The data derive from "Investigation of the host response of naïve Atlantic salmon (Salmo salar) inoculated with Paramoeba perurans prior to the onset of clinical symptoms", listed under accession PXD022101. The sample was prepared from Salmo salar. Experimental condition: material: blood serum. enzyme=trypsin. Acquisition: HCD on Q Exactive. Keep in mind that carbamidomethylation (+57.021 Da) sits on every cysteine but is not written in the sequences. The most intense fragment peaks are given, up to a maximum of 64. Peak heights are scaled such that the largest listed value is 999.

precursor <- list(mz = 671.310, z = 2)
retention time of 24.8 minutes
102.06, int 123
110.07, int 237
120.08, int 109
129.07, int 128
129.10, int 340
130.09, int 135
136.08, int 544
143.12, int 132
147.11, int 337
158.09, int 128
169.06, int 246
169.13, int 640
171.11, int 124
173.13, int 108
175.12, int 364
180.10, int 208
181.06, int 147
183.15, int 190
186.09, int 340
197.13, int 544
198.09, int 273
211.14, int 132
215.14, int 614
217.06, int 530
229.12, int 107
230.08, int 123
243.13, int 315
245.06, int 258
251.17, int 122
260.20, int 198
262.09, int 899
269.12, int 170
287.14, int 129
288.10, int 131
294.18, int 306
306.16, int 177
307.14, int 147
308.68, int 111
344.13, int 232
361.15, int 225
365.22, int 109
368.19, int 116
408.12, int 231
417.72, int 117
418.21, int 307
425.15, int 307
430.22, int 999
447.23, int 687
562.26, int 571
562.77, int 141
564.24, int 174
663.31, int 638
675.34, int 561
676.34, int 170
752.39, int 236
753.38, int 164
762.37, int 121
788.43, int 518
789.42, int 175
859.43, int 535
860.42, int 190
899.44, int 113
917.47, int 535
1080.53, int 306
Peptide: M[Oxidation]NYELLDSNAR, probability 0.99
PTMs: oxidation on M1
Theoretical neutral mass: 1340.6031 Da
Intensity explained: 36%
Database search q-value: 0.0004
From protein: Complement factor H (LOC106595673, A0ABM3CBC1)
Protein's organism: Salmo salar
Precursor neutral mass: 1340.605 Da
Peak annotations: 102.06 immonium E, 136.08 immonium Y, 158.09 y1-NH3, 175.12 y1, 198.09 b2-CH4SO, 245.06 b2-NH3, 262.09 b2, 361.15 b3-CH4SO, 408.12 b3-NH3, 425.15 b3, 447.23 y4, 562.26 y5, 675.34 y6, 788.43 y7, 917.47 y8, 1080.53 y9